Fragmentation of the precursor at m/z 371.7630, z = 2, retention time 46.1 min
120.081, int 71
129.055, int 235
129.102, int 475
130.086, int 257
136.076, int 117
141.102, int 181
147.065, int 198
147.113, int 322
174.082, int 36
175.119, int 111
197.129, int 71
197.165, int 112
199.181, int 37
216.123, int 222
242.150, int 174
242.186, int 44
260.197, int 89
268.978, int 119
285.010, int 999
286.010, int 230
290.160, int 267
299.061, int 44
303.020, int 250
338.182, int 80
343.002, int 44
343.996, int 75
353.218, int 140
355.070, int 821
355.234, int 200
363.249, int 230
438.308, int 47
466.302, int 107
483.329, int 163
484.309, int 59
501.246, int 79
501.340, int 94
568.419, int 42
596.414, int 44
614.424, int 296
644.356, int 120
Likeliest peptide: KLAVAIK 0.95
Mods: none | Formula: C35H67N9O8 | Matched intensity: 36% | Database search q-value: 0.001 | From protein: Interleukin-1 receptor-associated kinase 4 (IRAK4, Q9NWZ3) | Order not fixed by the main ion series: A3-A5
Explained peaks:
m/z 129.102: y1-18
m/z 130.086: y1-17
m/z 147.113: y1
m/z 242.150: internal-AVA
m/z 242.186: b2
m/z 260.197: y2
m/z 355.234: internal-LAVA
m/z 363.249: precursor-17(2+)
m/z 466.302: b5-17
m/z 483.329: b5
m/z 484.309: y5-17
m/z 501.340: y5
m/z 568.419: a6
m/z 596.414: b6
m/z 614.424: y6

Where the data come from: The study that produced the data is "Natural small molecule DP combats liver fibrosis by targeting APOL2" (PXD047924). Derived from Homo sapiens. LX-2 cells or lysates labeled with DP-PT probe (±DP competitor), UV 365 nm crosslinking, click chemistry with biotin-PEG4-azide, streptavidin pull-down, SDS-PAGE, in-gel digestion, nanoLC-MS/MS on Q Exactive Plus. The sample: strain: LX-2; material: hepatic stellate cell lysate (in vitro labeling); comparison: 10 µM DP-PT probe versus no-probe control. The digest was prepared with trypsin. Fragmentation used: HCD.